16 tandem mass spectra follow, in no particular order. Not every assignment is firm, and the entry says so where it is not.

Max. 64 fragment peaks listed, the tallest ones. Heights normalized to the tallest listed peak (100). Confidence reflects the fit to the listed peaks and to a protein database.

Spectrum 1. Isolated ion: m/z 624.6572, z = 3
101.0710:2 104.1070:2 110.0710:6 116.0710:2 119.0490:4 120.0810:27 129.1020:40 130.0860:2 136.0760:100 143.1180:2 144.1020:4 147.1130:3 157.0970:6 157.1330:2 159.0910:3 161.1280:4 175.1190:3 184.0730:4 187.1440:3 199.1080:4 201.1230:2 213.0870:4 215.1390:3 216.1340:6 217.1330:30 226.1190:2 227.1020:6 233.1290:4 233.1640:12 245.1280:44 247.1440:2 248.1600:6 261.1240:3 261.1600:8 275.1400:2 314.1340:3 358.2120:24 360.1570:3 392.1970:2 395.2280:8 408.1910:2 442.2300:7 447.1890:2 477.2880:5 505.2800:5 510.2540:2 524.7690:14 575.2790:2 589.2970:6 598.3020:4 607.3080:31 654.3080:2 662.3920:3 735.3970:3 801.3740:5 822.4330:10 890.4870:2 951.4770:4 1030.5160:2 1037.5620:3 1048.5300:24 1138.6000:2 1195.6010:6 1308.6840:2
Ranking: no peptide assigned

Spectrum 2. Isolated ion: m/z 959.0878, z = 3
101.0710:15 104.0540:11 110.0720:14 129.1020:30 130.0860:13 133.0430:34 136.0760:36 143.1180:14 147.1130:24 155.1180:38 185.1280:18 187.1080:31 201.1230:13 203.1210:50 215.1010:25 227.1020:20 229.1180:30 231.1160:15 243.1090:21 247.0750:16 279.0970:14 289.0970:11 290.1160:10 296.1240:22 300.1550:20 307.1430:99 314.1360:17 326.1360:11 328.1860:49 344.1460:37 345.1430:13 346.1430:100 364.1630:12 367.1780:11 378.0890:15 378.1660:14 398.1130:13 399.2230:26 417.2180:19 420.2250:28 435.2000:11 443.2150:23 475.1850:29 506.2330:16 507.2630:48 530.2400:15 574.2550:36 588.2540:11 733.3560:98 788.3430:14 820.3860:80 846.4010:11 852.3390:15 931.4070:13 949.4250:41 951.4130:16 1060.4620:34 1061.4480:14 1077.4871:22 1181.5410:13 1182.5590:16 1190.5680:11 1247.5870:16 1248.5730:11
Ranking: {"VMDVEVDYLNQC[Carbamidomethyl]C[Carbamidomethyl]GLQESPESLC[Carbamidomethyl]K selected as M+2": "more likely than not", "VMDVEVDYLN[Deamidated]QC[Carbamidomethyl]C[Carbamidomethyl]GLQESPESLC[Carbamidomethyl]K selected as M+1": "less likely"}
Deamidation and a 13C precursor both add about 1 Da.
Protein: phenylalanine--tRNA ligase (NCU08888, Q1K6A2)
What each peak is, assuming the first:
101.0710 immonium Q
104.0540 immonium M
129.1020 y_1-H2O
130.0860 y_1-NH3
133.0430 immonium C(cam)
136.0760 immonium Y
147.1130 y_1
187.1080 DV-CO internal
201.1230 SL internal
203.1210 a_2
215.1010 DV internal
227.1020 PE internal
229.1180 VE internal
231.1160 b_2
243.1090 NQ internal
247.0750 MD internal
279.0970 DY internal
289.0970 QC[Carbamidomethyl] internal
290.1160 y_2-NH3
296.1240 ESP-H2O internal
307.1430 y_2
314.1360 ESP internal
326.1360 DVE-H2O internal
328.1860 VEV internal
344.1460 DVE internal
345.1430 QES internal
346.1430 b_3
367.1780 y_6^2
378.0890 C[Carbamidomethyl]C[Carbamidomethyl]G internal
378.1660 VDY internal
420.2250 y_3
443.2150 DVEV internal
475.1850 MDVE internal
507.2630 y_4
530.2400 y_9-H2O^2
574.2550 b_5
733.3560 y_6
788.3430 b_7
820.3860 y_7
931.4070 y_8-H2O
949.4250 y_8
951.4130 b_8
1060.4620 y_9-NH3
1077.4871 y_9
1190.5680 y_10
1247.5870 y_11

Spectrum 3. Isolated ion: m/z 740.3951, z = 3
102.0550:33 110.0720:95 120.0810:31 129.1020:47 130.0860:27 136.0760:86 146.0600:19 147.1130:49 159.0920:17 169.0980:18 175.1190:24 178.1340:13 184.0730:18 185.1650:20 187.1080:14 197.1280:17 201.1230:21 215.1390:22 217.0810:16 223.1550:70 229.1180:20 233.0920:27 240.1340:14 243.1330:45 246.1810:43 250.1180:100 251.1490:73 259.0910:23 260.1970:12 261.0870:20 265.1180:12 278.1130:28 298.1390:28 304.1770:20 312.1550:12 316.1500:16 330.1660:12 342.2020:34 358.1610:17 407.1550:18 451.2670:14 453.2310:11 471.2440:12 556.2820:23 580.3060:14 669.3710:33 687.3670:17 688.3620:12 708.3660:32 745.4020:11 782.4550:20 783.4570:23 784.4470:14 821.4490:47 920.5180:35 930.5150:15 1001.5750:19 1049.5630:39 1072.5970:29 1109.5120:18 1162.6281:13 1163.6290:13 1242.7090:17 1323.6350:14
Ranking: {"NYEEVIEVAVAAGKNEELIK selected as M+1": "highly likely"}
Modifications: none
Bond coverage: 9 of 19
Protein: Clathrin heavy chain (NCU02510, Q7SHV2)
What each peak is:
102.0550 immonium E
129.1020 y_1-H2O
130.0860 y_1-NH3
136.0760 immonium Y
147.1130 y_1
250.1180 a_2
260.1970 y_2
261.0870 b_2-NH3
278.1130 b_2
342.2020 EVI internal
358.1610 EEV internal
407.1550 b_3
471.2440 EEVI internal
745.4020 y_6
783.4570 y_15-H2O^2
930.5150 y_8
1001.5750 y_9
1072.5970 y_10
1242.7090 y_12

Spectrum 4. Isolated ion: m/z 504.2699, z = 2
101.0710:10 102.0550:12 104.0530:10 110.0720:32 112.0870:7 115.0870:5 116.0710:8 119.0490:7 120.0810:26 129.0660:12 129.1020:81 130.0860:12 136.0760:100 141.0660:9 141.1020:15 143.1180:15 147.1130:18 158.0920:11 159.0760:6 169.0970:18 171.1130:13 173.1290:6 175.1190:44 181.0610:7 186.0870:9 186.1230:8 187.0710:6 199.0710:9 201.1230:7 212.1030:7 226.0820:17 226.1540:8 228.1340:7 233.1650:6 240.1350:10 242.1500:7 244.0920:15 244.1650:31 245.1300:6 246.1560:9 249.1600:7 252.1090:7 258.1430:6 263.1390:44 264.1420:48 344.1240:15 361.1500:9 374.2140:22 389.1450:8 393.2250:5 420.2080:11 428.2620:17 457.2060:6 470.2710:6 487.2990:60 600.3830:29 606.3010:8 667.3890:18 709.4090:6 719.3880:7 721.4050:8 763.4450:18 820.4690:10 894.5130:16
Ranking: {"ENYLLQAR selected as M+1": "almost certain"}
Modifications: none
Bond coverage: 6 of 7
Protein: Nucleoporin NUP188 (NCU00199, Q7RXM6)
What each peak is:
101.0710 immonium Q
102.0550 a_1
112.0870 immonium R-NH3
136.0760 immonium Y
158.0920 y_1-NH3
175.1190 y_1
226.0820 b_2-H2O
244.0920 b_2
246.1560 y_2
374.2140 y_3
389.1450 b_3-H2O
470.2710 y_4-NH3
487.2990 y_4
600.3830 y_5
763.4450 y_6

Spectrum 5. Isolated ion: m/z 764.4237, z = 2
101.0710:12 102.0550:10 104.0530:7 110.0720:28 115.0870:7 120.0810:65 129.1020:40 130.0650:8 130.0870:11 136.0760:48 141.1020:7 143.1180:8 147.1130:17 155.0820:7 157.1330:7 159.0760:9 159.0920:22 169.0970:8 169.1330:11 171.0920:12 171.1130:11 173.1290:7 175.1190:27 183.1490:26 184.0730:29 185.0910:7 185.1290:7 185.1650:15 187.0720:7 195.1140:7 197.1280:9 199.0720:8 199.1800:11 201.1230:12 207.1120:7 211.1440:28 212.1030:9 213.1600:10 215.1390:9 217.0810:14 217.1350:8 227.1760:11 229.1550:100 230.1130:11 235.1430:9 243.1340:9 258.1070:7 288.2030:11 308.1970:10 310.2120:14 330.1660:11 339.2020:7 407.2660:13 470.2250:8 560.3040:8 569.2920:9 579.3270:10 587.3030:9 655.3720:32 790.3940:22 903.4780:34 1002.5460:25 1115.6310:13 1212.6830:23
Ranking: {"FAPPLVITEE[Methyl]ELR": "about even", "FAPPLVITEEE[Methyl]LR": "about even"}
Localization is not certain.
Protein: Ornithine aminotransferase (ota, U9W8E1)
What each peak is, assuming the first:
102.0550 immonium E
120.0810 immonium F
175.1190 y_1
288.2030 y_2
308.1970 PPL internal
310.2120 PLV internal
407.2660 PPLV internal
560.3040 y_4
655.3720 y_11^2
790.3940 y_6
903.4780 y_7
1002.5460 y_8
1115.6310 y_9
1212.6830 y_10

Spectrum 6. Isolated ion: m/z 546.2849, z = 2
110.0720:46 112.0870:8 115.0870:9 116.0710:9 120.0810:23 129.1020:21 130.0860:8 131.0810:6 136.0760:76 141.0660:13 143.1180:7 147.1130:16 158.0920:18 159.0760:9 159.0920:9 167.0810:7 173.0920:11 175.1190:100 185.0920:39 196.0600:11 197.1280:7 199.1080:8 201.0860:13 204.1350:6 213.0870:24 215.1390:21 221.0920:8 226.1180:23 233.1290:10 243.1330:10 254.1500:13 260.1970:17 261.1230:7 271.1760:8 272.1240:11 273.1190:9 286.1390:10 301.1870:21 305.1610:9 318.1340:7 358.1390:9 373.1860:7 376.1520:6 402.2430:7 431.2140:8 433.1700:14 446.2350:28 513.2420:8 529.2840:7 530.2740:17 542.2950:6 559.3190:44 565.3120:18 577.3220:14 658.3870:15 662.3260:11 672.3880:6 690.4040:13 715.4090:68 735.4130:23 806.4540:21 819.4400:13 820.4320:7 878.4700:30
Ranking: {"DPYGVLGVDR selected as M+1": "almost certain"}
Modifications: none
Bond coverage: 6 of 9
Protein: DnaJ homolog 1, mitochondrial (NCU05196, V5IP41)
What each peak is:
112.0870 immonium R-NH3
136.0760 immonium Y
158.0920 y_1-NH3
175.1190 y_1
185.0920 a_2
213.0870 b_2
221.0920 YG internal
233.1290 PY-CO internal
261.1230 PY internal
272.1240 GVD internal
273.1190 y_2-NH3
358.1390 b_3-H2O
376.1520 b_3
433.1700 b_4
446.2350 y_4
542.2950 y_5-NH3
559.3190 y_5
658.3870 y_6
715.4090 y_7
878.4700 y_8

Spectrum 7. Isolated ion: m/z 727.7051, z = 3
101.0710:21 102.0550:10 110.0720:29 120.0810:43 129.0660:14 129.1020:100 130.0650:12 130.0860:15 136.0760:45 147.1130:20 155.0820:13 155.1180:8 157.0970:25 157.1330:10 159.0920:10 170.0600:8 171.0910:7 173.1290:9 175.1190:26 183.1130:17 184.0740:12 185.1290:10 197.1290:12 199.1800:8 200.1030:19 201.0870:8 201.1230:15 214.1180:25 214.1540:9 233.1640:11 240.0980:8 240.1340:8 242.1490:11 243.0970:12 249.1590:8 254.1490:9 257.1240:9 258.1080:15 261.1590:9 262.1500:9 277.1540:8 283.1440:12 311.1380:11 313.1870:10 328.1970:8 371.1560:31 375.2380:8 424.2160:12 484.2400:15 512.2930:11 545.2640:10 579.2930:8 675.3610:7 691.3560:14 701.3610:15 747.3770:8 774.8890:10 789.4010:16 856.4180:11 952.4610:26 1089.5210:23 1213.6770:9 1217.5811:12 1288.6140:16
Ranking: {"GVGAALYFLAQHYNYHLSR selected as M+1": "almost certain"}
Modifications: none
Bond coverage: 15 of 18
Protein: NMDA receptor-regulated protein 1 (NCU07936, Q7S9Y2)
What each peak is:
101.0710 immonium Q
110.0720 immonium H
120.0810 immonium F
129.0660 GA internal
129.1020 a_2
136.0760 immonium Y
157.0970 b_2
157.1330 AL-CO internal
173.1290 LS-CO internal
175.1190 y_1
183.1130 LS-H2O internal
185.1290 AL internal
200.1030 AQ internal
201.1230 LS internal
214.1180 b_3
233.1640 FL-CO internal
249.1590 LY-CO internal
261.1590 FL internal
262.1500 y_2
277.1540 LY internal
283.1440 YF-CO internal
311.1380 YF internal
313.1870 LAQ internal
375.2380 y_3
512.2930 y_4
545.2640 y_8^2
675.3610 y_5
701.3610 y_11^2
774.8890 y_12^2
789.4010 y_6
856.4180 y_13^2
952.4610 y_7
1089.5210 y_8
1217.5811 y_9
1288.6140 y_10

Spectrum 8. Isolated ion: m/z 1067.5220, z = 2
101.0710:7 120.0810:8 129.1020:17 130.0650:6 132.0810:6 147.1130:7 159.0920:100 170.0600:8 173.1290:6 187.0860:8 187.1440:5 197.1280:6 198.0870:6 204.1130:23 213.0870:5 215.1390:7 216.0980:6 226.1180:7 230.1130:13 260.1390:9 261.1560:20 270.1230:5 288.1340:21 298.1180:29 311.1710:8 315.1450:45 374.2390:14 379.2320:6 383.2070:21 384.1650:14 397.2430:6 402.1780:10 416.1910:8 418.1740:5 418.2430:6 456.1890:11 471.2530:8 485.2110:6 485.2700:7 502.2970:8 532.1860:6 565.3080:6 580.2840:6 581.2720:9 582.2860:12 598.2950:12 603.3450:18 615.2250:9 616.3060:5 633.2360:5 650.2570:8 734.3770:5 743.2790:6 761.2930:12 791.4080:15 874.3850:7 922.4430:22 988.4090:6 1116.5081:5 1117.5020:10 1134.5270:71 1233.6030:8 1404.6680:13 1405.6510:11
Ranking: {"LTWQSIGNVPDMGMTQLNK selected as M+1": "more likely than not", "LTWQSIGN[Deamidated]VPDMGMTQLNK": "less likely"}
Deamidation and a 13C precursor both add about 1 Da.
Protein: Clock-controlled gene-15 (ccg-15, Q1K6S6)
What each peak is, assuming the first:
101.0710 immonium Q
129.1020 y_1-H2O
147.1130 y_1
159.0920 immonium W
187.1440 a_2
197.1280 b_2-H2O
198.0870 QS-H2O internal
213.0870 PD internal
215.1390 b_2
216.0980 QS internal
230.1130 TQ internal
260.1390 TW-CO internal
261.1560 y_2
270.1230 TW-H2O internal
288.1340 TW internal
311.1710 NVP internal
315.1450 WQ internal
374.2390 y_3
383.2070 b_3-H2O
384.1650 WQS-H2O internal
402.1780 WQS internal
416.1910 TWQ internal
418.1740 GMTQ internal
485.2700 y_4-NH3
502.2970 y_4
532.1860 PDMGM internal
598.2950 b_5-H2O
603.3450 y_5
616.3060 b_5
633.2360 PDMGMT internal
734.3770 y_6
791.4080 y_7
922.4430 y_8
1116.5081 y_10-H2O
1117.5020 y_10-NH3
1134.5270 y_10
1233.6030 y_11
1404.6680 y_13

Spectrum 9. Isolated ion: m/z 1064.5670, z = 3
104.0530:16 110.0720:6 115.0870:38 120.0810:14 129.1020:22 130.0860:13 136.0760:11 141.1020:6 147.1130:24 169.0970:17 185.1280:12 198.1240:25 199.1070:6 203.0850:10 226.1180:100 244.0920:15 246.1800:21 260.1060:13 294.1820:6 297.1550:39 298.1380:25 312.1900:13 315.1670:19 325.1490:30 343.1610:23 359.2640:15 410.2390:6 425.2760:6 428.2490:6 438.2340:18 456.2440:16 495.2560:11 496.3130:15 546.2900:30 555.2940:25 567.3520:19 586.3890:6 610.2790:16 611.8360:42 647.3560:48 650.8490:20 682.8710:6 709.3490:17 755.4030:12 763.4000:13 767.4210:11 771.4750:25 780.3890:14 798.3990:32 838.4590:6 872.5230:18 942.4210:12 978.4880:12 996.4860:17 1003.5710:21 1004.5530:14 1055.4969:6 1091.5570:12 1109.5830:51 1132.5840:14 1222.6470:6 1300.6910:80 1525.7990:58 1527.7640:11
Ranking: {"EGGVLGDVAPTILAAMGLPQPAEMTGQNLLVK selected as M+1": "almost certain"}
Modifications: none
Bond coverage: 17 of 31
Protein: 2,3-bisphosphoglycerate-independent phosphoglycerate mutase (emp-6, Q7S5B2)
What each peak is:
104.0530 immonium M
129.1020 y_1-H2O
130.0860 y_1-NH3
141.1020 AP-CO internal
147.1130 y_1
169.0970 AP internal
185.1280 LA internal
198.1240 PQ-CO internal
199.1070 PT internal
203.0850 AM internal
226.1180 PQ internal
244.0920 b_3
246.1800 y_2
260.1060 AMG internal
294.1820 PTI-H2O internal
297.1550 QPA internal
298.1380 PAE internal
312.1900 PTI internal
315.1670 a_4
325.1490 b_4-H2O
343.1610 b_4
359.2640 y_3
425.2760 PTIL internal
428.2490 y_8-NH3^2
438.2340 b_5-H2O
456.2440 b_5
495.2560 b_6-H2O
496.3130 PTILA internal
567.3520 PTILAA internal
586.3890 y_5
610.2790 b_7-H2O
650.8490 y_12^2
709.3490 b_8-H2O
763.4000 y_14^2
771.4750 y_7
780.3890 b_9-H2O
798.3990 b_9
872.5230 y_8
978.4880 b_11-H2O
996.4860 b_11
1003.5710 y_9
1091.5570 b_12-H2O
1109.5830 b_12
1132.5840 y_10
1222.6470 b_13
1300.6910 y_12
1525.7990 y_14

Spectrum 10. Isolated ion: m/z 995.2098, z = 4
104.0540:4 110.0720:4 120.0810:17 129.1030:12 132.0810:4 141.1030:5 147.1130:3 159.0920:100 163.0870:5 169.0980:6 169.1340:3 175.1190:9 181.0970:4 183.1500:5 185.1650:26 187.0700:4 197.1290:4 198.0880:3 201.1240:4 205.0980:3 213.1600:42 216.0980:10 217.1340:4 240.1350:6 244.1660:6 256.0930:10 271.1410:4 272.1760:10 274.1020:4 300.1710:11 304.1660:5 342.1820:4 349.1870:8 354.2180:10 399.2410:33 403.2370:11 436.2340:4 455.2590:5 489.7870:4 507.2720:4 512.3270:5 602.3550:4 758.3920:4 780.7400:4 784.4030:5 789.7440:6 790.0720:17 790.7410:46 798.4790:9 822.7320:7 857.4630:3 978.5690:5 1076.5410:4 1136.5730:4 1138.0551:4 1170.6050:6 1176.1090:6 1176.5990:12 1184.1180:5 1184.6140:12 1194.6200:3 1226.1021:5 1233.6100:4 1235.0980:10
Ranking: {"GASMFGSGFGLSLSEPAAAETKDEAMESAAPT[Phospho]PVTEKPK selected as M+1": "about even"}
What each peak is:
104.0540 immonium M
120.0810 immonium F
129.1030 y_1-H2O
147.1130 y_1
198.0880 b_3-H2O
216.0980 b_3
244.1660 y_2
489.7870 y_9-H3PO4^2
602.3550 y_5
798.4790 y_7
978.5690 y_9-H3PO4
1076.5410 y_9
1226.1021 y_24-H3PO4^2

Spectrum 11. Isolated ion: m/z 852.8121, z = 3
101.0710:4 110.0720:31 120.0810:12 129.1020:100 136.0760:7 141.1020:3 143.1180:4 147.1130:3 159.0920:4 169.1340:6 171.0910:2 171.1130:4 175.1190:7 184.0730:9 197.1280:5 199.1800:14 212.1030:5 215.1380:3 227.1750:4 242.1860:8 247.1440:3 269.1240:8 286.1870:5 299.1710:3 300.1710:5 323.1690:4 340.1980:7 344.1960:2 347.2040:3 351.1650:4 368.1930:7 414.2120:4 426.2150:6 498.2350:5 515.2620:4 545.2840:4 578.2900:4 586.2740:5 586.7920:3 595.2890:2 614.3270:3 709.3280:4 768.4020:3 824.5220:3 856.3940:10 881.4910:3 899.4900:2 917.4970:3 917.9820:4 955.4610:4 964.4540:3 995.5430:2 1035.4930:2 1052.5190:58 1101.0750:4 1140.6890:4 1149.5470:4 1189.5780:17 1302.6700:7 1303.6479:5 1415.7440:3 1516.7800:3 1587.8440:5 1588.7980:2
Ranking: {"LLKPNGVFVATLLHPVFMTSGASR selected as M+1": "almost certain"}
Modifications: none
Bond coverage: 15 of 23
Protein: Methyltransferase type 11 domain-containing protein (NCU08183, Q7S4B0)
What each peak is:
110.0720 immonium H
120.0810 immonium F
143.1180 VA-CO internal
169.1340 b_3-H2O^2
171.1130 VA internal
175.1190 y_1
197.1280 PV internal
199.1800 a_2
212.1030 PN internal
215.1380 TL internal
227.1750 b_2
242.1860 LK internal
247.1440 VF internal
269.1240 PNG internal
340.1980 KPN internal
344.1960 PVF internal
368.1930 PNGV internal
515.2620 PNGVF internal
578.2900 y_6
595.2890 y_11^2
614.3270 PNGVFV internal
709.3280 y_7
856.3940 y_8
917.4970 y_17^2
955.4610 y_9
995.5430 y_19^2
1035.4930 y_10-NH3
1052.5190 y_10
1101.0750 y_21^2
1140.6890 b_11
1189.5780 y_11
1302.6700 y_12
1415.7440 y_13
1516.7800 y_14
1587.8440 y_15

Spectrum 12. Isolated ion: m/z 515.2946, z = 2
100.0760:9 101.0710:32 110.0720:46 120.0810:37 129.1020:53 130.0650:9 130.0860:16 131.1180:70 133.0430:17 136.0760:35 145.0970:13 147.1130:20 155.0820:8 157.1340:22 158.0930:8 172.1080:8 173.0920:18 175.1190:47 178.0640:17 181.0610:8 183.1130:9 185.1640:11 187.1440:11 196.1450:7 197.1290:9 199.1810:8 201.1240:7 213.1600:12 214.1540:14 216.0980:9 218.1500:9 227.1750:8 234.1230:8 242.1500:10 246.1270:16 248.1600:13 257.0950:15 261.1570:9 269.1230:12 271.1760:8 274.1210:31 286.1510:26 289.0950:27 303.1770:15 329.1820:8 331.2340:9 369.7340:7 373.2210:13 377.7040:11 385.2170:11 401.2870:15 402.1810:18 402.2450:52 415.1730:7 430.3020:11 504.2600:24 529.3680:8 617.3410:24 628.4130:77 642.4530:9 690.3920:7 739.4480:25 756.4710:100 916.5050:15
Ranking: {"LC[Carbamidomethyl]QLIVNR[Methyl]": "about even"}
What each peak is:
101.0710 immonium Q
133.0430 immonium C(cam)
172.1080 y_1-NH3
246.1270 a_2
274.1210 b_2
286.1510 y_2-NH3
303.1770 y_2
385.2170 y_3-NH3
402.1810 b_3
402.2450 y_3
628.4130 y_5
739.4480 y_6-NH3
756.4710 y_6
916.5050 y_7

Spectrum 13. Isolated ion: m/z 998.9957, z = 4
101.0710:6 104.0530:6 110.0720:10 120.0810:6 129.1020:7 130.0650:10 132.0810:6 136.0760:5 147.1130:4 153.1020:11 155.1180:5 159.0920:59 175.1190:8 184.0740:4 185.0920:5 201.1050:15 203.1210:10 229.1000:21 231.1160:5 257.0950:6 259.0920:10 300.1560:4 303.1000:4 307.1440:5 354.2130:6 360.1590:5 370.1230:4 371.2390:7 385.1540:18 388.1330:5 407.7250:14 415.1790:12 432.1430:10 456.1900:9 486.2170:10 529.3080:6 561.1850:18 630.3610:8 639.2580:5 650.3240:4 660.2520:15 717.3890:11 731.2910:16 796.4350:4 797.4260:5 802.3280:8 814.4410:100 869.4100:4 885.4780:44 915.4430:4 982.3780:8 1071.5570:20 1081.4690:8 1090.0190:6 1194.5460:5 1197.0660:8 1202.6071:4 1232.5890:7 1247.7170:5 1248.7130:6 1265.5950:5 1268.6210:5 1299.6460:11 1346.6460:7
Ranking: {"VMEMALGHIGNDTPIHLSFDVDALDPMWAPSTGTPVR selected as M+2": "highly likely"}
Modifications: none
Bond coverage: 16 of 36
Protein: Arginase (aga-1, P33280)
What each peak is:
104.0530 immonium M
110.0720 immonium H
120.0810 immonium F
159.0920 immonium W
175.1190 y_1
185.0920 PS internal
201.1050 PM-CO internal
203.1210 a_2
229.1000 PM internal
231.1160 b_2
300.1560 DAL internal
354.2130 y_3-NH3
360.1590 b_3
371.2390 y_3
407.7250 y_8^2
415.1790 PMW internal
486.2170 PMWA internal
529.3080 y_5
630.3610 y_6
650.3240 y_12^2
717.3890 y_7
796.4350 y_8-H2O
814.4410 y_8
869.4100 b_8
885.4780 y_9
1071.5570 y_10
1090.0190 b_20^2
1197.0660 b_22^2
1202.6071 y_11
1232.5890 b_23^2
1299.6460 y_12
1346.6460 b_25^2

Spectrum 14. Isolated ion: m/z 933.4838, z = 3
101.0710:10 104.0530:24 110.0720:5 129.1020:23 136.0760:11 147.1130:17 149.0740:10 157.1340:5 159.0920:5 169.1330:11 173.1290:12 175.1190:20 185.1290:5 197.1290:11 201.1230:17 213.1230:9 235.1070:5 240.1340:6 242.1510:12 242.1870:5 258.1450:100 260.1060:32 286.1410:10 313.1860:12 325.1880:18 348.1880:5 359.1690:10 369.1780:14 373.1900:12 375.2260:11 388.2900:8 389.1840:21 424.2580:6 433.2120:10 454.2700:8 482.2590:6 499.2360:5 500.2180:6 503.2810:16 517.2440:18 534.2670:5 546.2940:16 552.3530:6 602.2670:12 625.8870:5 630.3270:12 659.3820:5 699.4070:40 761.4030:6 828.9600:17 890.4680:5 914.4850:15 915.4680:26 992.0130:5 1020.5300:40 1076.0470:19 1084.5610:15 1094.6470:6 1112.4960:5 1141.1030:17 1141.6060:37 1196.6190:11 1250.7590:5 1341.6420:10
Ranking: {"SGLMQLQGNPDQYDRPVAKPVQVEK selected as M+1": "almost certain"}
Modifications: none
Bond coverage: 13 of 24
Protein: uS12 prolyl 3,4-dihydroxylase (NCU00520, Q7SCL7)
What each peak is:
101.0710 immonium Q
104.0530 immonium M
129.1020 y_1-H2O
136.0760 immonium Y
147.1130 y_1
169.1330 PV-CO internal
197.1290 PV internal
240.1340 b_3-H2O
242.1510 QL internal
258.1450 b_3
260.1060 MQ internal
325.1880 PVQ internal
373.1900 LMQ internal
375.2260 y_3
389.1840 b_4
424.2580 PVQV internal
499.2360 b_5-H2O
500.2180 b_5-NH3
503.2810 y_4
517.2440 b_5
625.8870 y_11^2
630.3270 b_6
699.4070 y_6
828.9600 y_14^2
992.0130 y_17^2
1020.5300 y_18^2
1076.0470 y_19-NH3^2
1084.5610 y_19^2
1094.6470 y_10
1141.1030 y_20^2
1141.6060 y_20^2 13C
1196.6190 y_21-NH3^2
1250.7590 y_11

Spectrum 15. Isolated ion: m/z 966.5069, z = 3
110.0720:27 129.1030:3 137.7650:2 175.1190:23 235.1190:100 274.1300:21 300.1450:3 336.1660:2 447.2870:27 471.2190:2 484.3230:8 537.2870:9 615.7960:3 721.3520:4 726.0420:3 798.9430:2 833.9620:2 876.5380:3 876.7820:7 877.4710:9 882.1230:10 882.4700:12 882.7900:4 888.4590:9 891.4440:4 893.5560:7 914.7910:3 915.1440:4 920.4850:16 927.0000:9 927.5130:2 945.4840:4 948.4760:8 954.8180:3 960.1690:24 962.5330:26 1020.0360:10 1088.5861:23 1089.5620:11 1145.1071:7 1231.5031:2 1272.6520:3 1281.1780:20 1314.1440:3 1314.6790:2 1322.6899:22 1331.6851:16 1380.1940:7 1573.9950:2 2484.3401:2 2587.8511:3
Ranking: {"HPTGSQIHDAVSASGTTNLEGPVRPVIR selected as M+1": "highly likely"}
Modifications: none
Bond coverage: 13 of 27
Protein: Mannose-1-phosphate guanyltransferase (NCU03548, Q1K4M0)
What each peak is:
110.0720 immonium H
175.1190 y_1
235.1190 b_2
336.1660 b_3
447.2870 y_8^2
471.2190 PTGSQ internal
484.3230 y_4
615.7960 b_12^2
721.3520 b_7
833.9620 y_16^2
876.5380 y_8-NH3
877.4710 y_17^2
893.5560 y_8
920.4850 y_27^3
927.0000 y_18^2
960.1690 p-H2O^3
962.5330 y_19^2
1020.0360 y_20^2
1088.5861 y_21^2
1145.1071 y_22^2
1272.6520 y_25-NH3^2
1281.1780 y_25^2
1322.6899 y_26-H2O^2
1331.6851 y_26^2

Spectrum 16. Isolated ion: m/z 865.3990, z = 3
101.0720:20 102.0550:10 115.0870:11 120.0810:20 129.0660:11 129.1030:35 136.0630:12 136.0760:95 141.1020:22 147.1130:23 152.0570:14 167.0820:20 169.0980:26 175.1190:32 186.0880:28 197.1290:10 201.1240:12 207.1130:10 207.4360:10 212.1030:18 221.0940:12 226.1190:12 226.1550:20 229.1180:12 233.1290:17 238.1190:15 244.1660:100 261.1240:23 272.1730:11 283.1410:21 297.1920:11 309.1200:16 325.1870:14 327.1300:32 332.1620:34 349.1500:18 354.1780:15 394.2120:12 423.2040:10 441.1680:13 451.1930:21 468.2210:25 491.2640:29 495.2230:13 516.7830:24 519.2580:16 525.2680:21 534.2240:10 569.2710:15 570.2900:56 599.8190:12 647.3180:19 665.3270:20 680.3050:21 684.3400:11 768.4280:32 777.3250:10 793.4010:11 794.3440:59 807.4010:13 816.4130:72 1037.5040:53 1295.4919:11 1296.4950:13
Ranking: {"SSPS[Phospho]PGGIPYAYGQLPANANPNDPK selected as M+2": "less likely", "SS[Phospho]PSPGGIPYAYGQLPANANPNDPK selected as M+2": "less likely", "S[Phospho]SPSPGGIPYAYGQLPANANPNDPK selected as M+2": "less likely", "SSPSPGGIPYAY[Phospho]GQLPANANPNDPK selected as M+2": "less likely"}
Localization is not certain.
Protein: R3H domain-containing protein (NCU01019, Q1K8D1)
What each peak is, assuming the first:
101.0720 immonium Q
129.1030 y_1-H2O
136.0760 immonium Y
147.1130 y_1
212.1030 PGG internal
226.1550 y_2-H2O
244.1660 y_2
283.1410 PAN internal
325.1870 PGGI internal
327.1300 PND internal
332.1620 PYA internal
349.1500 YGQ internal
354.1780 PANA internal
468.2210 PANAN internal
495.2230 b_6-H3PO4
519.2580 y_10^2
570.2900 y_5
665.3270 b_8-H3PO4
680.3050 PYAYGQ internal
684.3400 y_6
1037.5040 y_10

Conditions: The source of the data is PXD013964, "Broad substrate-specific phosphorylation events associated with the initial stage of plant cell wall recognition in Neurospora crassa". The sample material stems from Neurospora crassa. Peptides were produced with trypsin as the protease. Mass spectrometer used: Q Exactive.